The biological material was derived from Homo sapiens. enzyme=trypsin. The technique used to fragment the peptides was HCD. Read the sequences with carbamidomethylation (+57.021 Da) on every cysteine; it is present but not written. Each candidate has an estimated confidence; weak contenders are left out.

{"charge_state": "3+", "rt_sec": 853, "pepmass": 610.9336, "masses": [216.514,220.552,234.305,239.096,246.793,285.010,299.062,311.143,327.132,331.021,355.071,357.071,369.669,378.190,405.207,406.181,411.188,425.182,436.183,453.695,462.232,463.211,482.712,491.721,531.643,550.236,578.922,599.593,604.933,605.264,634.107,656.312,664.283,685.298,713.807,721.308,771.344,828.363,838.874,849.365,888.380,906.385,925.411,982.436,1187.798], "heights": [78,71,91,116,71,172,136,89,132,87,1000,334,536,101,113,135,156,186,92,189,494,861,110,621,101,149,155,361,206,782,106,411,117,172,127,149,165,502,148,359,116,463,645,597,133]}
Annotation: 405.207 [y5] | 462.232 [y6 +G] | 656.312 [y8 +GH] | 771.344 [y9 +D] | 828.363 [y10 +G] | 925.411 [y11 +P] | 982.436 [y12 +G] | 491.721 [y12^2] | 838.874 [y21^2] | 406.181 [b5] | 463.211 [b6 +G] | 550.236 [b7 +S] | 664.283 [b9 +GG] | 721.308 [b10 +G] | 849.365 [b11 +Q] | 425.182 [b11^2] | 906.385 [b12 +G] | 453.695 [b12^2] | 685.298 [b17^2] | 713.807 [b18^2 +G] | 482.712 [y12-H2O^2] | 888.380 [b12-H2O] | 378.190 [a5] | 604.933 [parent-H2O^3] | 605.264 [parent-NH3^3] | 327.132 [internal GPGD]
Potential peptides:
#1 PGGGHGSGGGQGPGDGHGSGGGK (0.99)
PTMs: none | Monoisotopic mass: 1829.7789 Da | Matched intensity: 67% | Bond coverage: 13 of 22 | Protein: Insulin receptor substrate 4 (IRS4, O14654) | Protein positions: 564-586 | Stretches of unproven order: P1-G2, G3-H5, G16-H17, S19-K23